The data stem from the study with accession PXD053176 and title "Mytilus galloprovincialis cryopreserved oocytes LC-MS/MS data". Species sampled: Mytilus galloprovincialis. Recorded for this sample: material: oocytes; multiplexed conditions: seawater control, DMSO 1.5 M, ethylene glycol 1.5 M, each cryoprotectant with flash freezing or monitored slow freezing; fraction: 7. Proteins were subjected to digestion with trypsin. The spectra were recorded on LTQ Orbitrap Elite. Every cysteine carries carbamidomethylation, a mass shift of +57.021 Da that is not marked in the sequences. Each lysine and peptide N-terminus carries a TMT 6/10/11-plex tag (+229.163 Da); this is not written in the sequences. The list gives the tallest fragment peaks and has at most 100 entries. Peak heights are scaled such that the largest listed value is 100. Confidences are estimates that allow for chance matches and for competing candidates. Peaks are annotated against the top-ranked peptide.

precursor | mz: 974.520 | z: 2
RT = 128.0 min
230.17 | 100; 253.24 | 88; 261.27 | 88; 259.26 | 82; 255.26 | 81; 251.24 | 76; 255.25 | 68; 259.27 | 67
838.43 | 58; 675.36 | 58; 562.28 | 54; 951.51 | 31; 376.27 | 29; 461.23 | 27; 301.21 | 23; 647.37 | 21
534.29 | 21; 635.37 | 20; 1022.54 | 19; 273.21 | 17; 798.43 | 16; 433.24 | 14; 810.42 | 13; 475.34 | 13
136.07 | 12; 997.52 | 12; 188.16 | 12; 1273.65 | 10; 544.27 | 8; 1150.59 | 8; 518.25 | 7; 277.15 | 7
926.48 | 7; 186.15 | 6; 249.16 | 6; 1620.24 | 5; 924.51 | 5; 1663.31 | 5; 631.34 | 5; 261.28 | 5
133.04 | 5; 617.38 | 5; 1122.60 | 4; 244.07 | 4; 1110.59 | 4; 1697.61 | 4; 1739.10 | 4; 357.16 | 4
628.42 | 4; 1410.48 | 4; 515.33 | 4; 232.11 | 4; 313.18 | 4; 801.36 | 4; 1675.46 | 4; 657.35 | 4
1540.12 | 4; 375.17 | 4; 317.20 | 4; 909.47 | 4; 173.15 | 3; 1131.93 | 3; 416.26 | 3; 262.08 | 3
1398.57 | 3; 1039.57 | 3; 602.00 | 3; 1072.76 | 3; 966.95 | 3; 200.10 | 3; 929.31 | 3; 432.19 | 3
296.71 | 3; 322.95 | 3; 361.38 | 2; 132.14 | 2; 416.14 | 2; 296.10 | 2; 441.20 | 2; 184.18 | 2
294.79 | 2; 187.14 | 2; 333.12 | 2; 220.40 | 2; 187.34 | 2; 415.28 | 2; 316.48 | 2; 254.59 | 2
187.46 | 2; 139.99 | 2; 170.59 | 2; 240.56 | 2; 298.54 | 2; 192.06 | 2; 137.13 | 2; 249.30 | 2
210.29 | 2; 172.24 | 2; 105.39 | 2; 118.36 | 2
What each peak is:
- 376.27: y1 +K
- 475.34: y2 +V
- 635.37: y3 +C
- 798.43: y4 +Y
- 926.48: y5 +Q
- 997.52: y6 +A
- 301.21: b1 +A
- 461.23: b2 +C
- 562.28: b3 +T
- 675.36: b4 +I
- 838.43: b5 +Y
- 951.51: b6 +L
- 1022.54: b7 +A
- 1150.59: b8 +Q
- 544.27: b3-H2O
- 657.35: b4-H2O
- 273.21: a1
- 433.24: a2
- 534.29: a3
- 647.37: a4
- 1122.60: a8
- 313.18: LAQ internal
- 357.16: CTI-H2O internal
- 375.17: CTI internal
- 133.04: Imm-C(cam)
- 136.07: Imm-Y
- 230.17: intact tag
Candidate sequences:
- ACTIYLAQYCVK - high
Chemical formula: C82[13C]8H144N18[15N]2O23S2 | Calculated mass: 1947.0364 Da | Share of listed intensity explained: 43% | Bond coverage: 11 of 11 | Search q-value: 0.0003 | Taxon: Mytilus galloprovincialis | Measured neutral mass: 1947.025 Da | Order not shown by the fragments: none